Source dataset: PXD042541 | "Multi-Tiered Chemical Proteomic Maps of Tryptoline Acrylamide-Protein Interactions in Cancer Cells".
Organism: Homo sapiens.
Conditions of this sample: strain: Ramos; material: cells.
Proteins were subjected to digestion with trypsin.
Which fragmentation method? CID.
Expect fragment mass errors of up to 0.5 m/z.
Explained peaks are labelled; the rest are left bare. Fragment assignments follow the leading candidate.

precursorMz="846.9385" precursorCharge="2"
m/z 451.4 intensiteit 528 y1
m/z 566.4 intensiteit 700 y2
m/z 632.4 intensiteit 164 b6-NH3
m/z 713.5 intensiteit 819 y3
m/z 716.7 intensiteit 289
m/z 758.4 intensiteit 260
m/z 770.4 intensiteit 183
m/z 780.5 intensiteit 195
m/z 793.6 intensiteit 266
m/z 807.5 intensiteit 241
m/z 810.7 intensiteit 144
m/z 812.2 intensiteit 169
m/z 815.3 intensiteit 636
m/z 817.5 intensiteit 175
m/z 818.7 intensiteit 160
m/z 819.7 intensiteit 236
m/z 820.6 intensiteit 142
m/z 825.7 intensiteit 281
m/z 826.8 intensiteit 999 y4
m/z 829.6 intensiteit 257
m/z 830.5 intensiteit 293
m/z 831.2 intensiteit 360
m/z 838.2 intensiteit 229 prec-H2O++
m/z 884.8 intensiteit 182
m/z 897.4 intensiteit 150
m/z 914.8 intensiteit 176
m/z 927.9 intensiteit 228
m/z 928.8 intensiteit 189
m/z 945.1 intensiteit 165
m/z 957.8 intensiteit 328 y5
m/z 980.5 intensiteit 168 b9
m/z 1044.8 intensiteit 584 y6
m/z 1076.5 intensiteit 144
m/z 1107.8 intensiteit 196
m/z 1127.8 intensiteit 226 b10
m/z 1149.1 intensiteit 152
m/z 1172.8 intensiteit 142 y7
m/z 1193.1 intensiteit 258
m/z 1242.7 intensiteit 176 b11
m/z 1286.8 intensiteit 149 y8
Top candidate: YSGVNQSMLFDK(tmtpro) (0.99)
Modified residues: a TMTpro tag on K12
Monoisotopic mass: 1691.8513 Da
Precursor mass error: +6.6 ppm
Matched intensity: 46%
Protein match: ATPase family AAA domain-containing protein 2 (ATAD2, Q6PL18)
Protein's organism: Homo sapiens
Residues whose order the peaks leave open: Y1-V4